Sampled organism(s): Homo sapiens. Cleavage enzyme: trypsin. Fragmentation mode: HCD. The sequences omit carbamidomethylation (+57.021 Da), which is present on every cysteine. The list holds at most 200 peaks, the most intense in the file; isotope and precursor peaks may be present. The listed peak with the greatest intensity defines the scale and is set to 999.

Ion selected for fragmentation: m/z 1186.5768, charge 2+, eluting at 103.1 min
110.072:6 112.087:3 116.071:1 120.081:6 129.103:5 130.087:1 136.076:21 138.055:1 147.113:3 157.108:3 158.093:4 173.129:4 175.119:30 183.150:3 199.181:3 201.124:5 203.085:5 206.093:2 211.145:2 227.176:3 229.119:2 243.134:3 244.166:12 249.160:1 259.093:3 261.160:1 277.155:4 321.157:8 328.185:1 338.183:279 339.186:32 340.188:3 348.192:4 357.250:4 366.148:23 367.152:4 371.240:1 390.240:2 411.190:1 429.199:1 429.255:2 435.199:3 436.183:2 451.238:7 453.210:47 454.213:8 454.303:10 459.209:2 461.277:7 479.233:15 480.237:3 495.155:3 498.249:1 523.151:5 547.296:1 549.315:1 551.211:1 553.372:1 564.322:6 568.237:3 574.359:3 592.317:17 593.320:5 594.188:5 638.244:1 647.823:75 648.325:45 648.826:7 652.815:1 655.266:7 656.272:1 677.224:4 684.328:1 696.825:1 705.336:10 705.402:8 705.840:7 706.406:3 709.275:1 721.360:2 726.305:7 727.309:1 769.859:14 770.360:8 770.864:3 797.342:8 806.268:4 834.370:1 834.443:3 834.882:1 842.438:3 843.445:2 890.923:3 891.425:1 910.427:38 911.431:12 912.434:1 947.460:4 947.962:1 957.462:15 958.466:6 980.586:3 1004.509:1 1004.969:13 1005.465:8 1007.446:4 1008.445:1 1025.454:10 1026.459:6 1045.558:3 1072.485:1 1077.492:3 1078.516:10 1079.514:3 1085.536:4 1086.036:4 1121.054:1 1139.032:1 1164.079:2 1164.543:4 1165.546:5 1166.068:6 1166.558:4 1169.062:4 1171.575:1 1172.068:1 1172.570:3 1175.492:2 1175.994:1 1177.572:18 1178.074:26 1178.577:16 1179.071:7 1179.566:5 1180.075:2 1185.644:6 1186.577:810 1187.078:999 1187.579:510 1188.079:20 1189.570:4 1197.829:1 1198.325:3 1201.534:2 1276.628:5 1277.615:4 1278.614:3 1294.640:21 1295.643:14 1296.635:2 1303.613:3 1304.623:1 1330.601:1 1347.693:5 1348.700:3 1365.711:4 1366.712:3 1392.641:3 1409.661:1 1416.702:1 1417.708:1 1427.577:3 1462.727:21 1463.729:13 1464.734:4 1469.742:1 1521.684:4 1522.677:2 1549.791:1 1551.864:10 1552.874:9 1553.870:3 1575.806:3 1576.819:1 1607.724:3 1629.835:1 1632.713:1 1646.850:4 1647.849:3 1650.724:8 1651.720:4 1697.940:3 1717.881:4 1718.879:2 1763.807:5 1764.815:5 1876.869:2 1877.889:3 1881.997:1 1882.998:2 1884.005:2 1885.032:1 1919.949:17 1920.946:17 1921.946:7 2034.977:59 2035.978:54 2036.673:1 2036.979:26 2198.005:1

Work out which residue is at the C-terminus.
R, that is, arginine.

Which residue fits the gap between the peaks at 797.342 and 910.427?
That is a gap of 113.085, so it matches leucine or isoleucine (L/I) (residue mass 113.084).

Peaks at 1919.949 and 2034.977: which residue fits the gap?
Gap 115.028: aspartate (D), residue mass 115.027.

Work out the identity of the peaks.
175.119 → y_1+
338.183 → y_2+
453.210 → y_3+
568.237 → y_4+
655.266 → y_5+
726.305 → y_6+
797.342 → y_7+
910.427 → y_8+
1025.454 → y_9+
1294.640 → y_11+
647.823 → y_11++
1409.661 → y_12+
705.336 → y_12++
769.859 → y_13++
890.923 → y_15++
947.460 → y_16++
1085.536 → y_18++
1121.054 → y_19++
203.085 → b_2+
366.148 → b_3+
479.233 → b_4+
592.317 → b_5+
705.402 → b_6+
834.443 → b_7+
1078.516 → b_9+
1347.693 → b_11+
1462.727 → b_12+
1575.806 → b_13+
1646.850 → b_14+
1717.881 → b_15+
1919.949 → b_17+
2034.977 → b_18+
157.108 → y_1-H2O+
158.093 → y_1-NH3+
321.157 → y_2-NH3+
435.199 → y_3-H2O+
436.183 → y_3-NH3+
551.211 → y_4-NH3+
638.244 → y_5-NH3+
709.275 → y_6-NH3+
1007.446 → y_9-H2O+
1276.628 → y_11-H2O+
1277.615 → y_11-NH3+
1392.641 → y_12-NH3+
696.825 → y_12-NH3++
1521.684 → y_13-NH3+
1650.724 → y_14-NH3+
1763.807 → y_15-NH3+
1629.835 → b_14-NH3+
451.238 → a_4+
564.322 → a_5+
1177.572 → precursor-H2O++
1186.577 → precursor++
199.181 → internal LL-CO
201.124 → internal DI-CO
227.176 → internal LL
229.119 → internal DI
243.134 → internal IE
249.160 → internal YL-CO
259.093 → internal EE
277.155 → internal YL
348.192 → internal AYL
390.240 → internal YLL
461.277 → internal AYLL
112.087 → imm. R-NH3
136.076 → imm. Y
339.186 → y_2+ isotope
340.188 → y_2+ 2nd isotope
367.152 → b_3+ isotope
454.213 → y_3+ isotope
480.237 → b_4+ isotope
593.320 → b_5+ isotope
648.325 → y_11++ isotope
648.826 → y_11++ 2nd isotope
656.272 → y_5+ isotope
705.840 → y_12++ isotope
706.406 → b_6+ isotope
727.309 → y_6+ isotope
770.360 → y_13++ isotope
770.864 → y_13++ 2nd isotope
891.425 → y_15++ isotope
911.431 → y_8+ isotope
912.434 → y_8+ 2nd isotope
947.962 → y_16++ isotope
1008.445 → y_9-H2O+ isotope
1026.459 → y_9+ isotope
1079.514 → b_9+ isotope
1086.036 → y_18++ isotope
1178.074 → precursor-H2O++ isotope
1178.577 → precursor-H2O++ 2nd isotope
1179.071 → precursor-H2O++ 3rd isotope
1187.078 → precursor++ isotope
1187.579 → precursor++ 2nd isotope
1188.079 → precursor++ 3rd isotope
1278.614 → y_11-NH3+ isotope
1295.643 → y_11+ isotope
1348.700 → b_11+ isotope
1463.729 → b_12+ isotope
1464.734 → b_12+ 2nd isotope
1522.677 → y_13-NH3+ isotope
1576.819 → b_13+ isotope
1647.849 → b_14+ isotope
1651.720 → y_14-NH3+ isotope
1718.879 → b_15+ isotope
1764.815 → y_15-NH3+ isotope
1920.946 → b_17+ isotope
1921.946 → b_17+ 2nd isotope
2035.978 → b_18+ isotope
2036.979 → b_18+ 2nd isotope

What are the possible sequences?
#1 MAYLLIEEDIRDLAASDDYR (confident)

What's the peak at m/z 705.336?
At m/z 705.336 the ion is y_12++, which denotes the last 12 residues (DIRDLAASDDYR), charge 2+.

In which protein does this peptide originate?
Deoxynucleotidyltransferase terminal-interacting protein 1 (DNTTIP1, Q9H147), residues 265 to 284.

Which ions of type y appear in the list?
y1, y2, y3, y4, y5, y6, y7, y8, y9, y11, y12, y13, y15, y16, y18 and y19.

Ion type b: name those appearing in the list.
b2, b3, b4, b5, b6, b7, b9, b11, b12, b13, b14, b15, b17 and b18.